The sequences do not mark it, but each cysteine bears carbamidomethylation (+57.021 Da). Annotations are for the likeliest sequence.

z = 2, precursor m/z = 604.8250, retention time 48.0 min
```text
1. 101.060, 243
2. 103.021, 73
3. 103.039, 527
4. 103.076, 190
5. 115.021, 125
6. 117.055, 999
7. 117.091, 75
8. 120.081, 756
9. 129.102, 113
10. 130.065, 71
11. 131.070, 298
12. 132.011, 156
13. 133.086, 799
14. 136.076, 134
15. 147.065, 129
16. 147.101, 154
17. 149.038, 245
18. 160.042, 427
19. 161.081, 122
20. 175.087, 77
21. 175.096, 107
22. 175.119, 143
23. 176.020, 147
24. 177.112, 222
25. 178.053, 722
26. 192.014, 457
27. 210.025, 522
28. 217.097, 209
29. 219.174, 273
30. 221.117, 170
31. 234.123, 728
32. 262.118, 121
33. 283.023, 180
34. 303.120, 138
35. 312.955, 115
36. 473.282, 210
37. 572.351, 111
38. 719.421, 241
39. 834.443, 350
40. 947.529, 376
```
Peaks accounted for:
* 120.081 = Imm-F
* 175.119 = y1
* 234.123 = a2
* 262.118 = b2
* 473.282 = y4
* 572.351 = y5
* 719.421 = y6
* 834.443 = y7
* 947.529 = y8
Top hit: NFLDFVLANR
Match probability: 99%
Other contenders: nothing close
Monoisotopic mass: 1207.6350 Da
Cleavages seen: 6 of 9
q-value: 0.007
Observed mass: 1207.635 Da
Order taken from the database: N1-F2, L7-N9

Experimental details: In terms of species, the sample is from Macrostomum lignano. Recorded for this sample: strain: DV1; material: adhesive footprints. Proteolysis was carried out with trypsin. Instrument: Q Exactive, HCD.